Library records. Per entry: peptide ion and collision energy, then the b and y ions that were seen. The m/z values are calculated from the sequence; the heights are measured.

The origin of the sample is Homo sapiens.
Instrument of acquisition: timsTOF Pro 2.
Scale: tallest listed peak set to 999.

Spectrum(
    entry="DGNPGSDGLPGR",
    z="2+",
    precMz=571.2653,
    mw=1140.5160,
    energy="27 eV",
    peaks=[
    (287.099,363,"b3+"),
    (329.193,493,"y3+"),
    (384.151,199,"b4+"),
    (441.173,282,"b5+"),
    (442.277,254,"y4+"),
    (499.299,261,"y5+"),
    (528.205,226,"b6+"),
    (614.326,195,"y6+"),
    (643.232,149,"b7+"),
    (700.253,121,"b8+"),
    (701.358,394,"y7+"),
    (758.379,164,"y8+"),
    (813.337,146,"b9+"),
    (855.432,999,"y9+"),
    (910.390,171,"b10+"),
    (969.475,65,"y10+")
]
)

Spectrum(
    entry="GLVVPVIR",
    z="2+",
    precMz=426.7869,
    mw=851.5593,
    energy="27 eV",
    peaks=[
    (270.181,227,"b3+"),
    (288.203,54,"y2+"),
    (369.250,60,"b4+"),
    (387.271,87,"y3+"),
    (466.302,29,"b5+"),
    (484.324,999,"y4+"),
    (565.371,50,"b6+"),
    (583.393,784,"y5+"),
    (682.461,568,"y6+")
]
)

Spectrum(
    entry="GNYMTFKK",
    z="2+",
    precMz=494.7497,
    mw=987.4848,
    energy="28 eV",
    peaks=[
    (275.208,524,"y2+"),
    (335.135,81,"b3+"),
    (422.276,562,"y3+"),
    (466.175,144,"b4+"),
    (523.324,899,"y4+"),
    (567.223,256,"b5+"),
    (654.364,687,"y5+"),
    (817.428,999,"y6+"),
    (842.387,137,"b7+")
]
)

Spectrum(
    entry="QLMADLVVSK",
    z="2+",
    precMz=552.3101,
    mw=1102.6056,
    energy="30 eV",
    peaks=[
    (234.145,809,"y2+"),
    (333.213,317,"y3+"),
    (432.282,116,"y4+"),
    (545.366,296,"y5+"),
    (559.254,275,"b5+"),
    (660.393,248,"y6+"),
    (672.339,254,"b6+"),
    (731.430,999,"y7+"),
    (862.470,264,"y8+"),
    (870.475,211,"b8+"),
    (975.554,132,"y9+")
]
)

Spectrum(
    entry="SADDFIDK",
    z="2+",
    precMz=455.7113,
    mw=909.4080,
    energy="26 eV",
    peaks=[
    (262.140,172,"y2+"),
    (274.103,53,"b3+"),
    (375.224,120,"y3+"),
    (389.130,75,"b4+"),
    (522.292,166,"y4+"),
    (536.199,99,"b5+"),
    (637.319,230,"y5+"),
    (649.283,31,"b6+"),
    (752.346,999,"y6+"),
    (764.310,64,"b7+"),
    (823.383,322,"y7+")
]
)

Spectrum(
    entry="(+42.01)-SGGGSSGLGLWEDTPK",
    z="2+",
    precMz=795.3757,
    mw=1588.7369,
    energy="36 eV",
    peaks=[
    (244.093,390,"b3+"),
    (244.166,398,"y2+"),
    (589.283,471,"y5+"),
    (645.284,398,"b8+"),
    (702.305,999,"b9+"),
    (775.362,536,"y6+"),
    (815.389,853,"b10+"),
    (888.446,901,"y7+"),
    (945.468,195,"y8+"),
    (1115.573,349,"y10+"),
    (1346.659,203,"y13+"),
    (1443.639,171,"b15+")
]
)